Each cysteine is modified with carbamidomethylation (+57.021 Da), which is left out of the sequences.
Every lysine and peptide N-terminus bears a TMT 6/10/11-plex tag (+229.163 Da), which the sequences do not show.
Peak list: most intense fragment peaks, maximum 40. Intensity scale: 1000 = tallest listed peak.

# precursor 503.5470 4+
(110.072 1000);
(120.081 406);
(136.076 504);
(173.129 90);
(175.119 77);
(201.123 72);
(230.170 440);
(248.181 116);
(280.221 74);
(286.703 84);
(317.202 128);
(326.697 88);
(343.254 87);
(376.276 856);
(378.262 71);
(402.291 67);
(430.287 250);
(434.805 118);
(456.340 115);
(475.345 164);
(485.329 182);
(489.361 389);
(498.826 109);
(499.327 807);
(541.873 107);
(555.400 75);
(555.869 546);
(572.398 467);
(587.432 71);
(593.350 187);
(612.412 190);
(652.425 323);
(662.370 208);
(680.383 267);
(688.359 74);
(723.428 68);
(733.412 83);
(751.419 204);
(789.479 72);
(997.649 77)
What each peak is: 376.276 y1 +K, 475.345 y2 +V, 572.398 y3 +P, 286.703 y3++, 317.202 b1 +S, 430.287 b2 +L, 593.350 b3 +Y, 680.383 b4 +S, 751.419 b5 +A, 662.370 b4-H2O, 733.412 b5-H2O, 402.291 a2, 723.428 a5, 173.129 int. IS-CO, 201.123 int. IS, 120.081 imm(F), 136.076 imm(Y), 230.170 tag ion
Hits:
- SLYSAISLFNNPVK, 0.99
Modifications: only the fixed ones
Calculated monoisotopic mass: 2010.1556 Da
Error: +1.7 ppm
Precursor neutral mass: 2010.159 Da
Order taken from the database: I6-N11

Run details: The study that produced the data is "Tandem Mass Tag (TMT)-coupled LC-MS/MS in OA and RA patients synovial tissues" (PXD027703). Organism: Homo sapiens. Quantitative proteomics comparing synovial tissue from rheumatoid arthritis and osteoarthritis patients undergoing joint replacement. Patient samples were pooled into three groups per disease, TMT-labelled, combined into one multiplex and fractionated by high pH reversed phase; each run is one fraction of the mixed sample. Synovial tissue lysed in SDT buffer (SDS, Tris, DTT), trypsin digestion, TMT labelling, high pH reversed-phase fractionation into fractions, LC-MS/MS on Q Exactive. Conditions of this sample: run type: fraction series; material: synovial tissue; mixed groups: rheumatoid arthritis pools and osteoarthritis pools; extract: high pH reversed-phase peptide fraction. Digestion: trypsin. Acquisition: HCD on Q Exactive.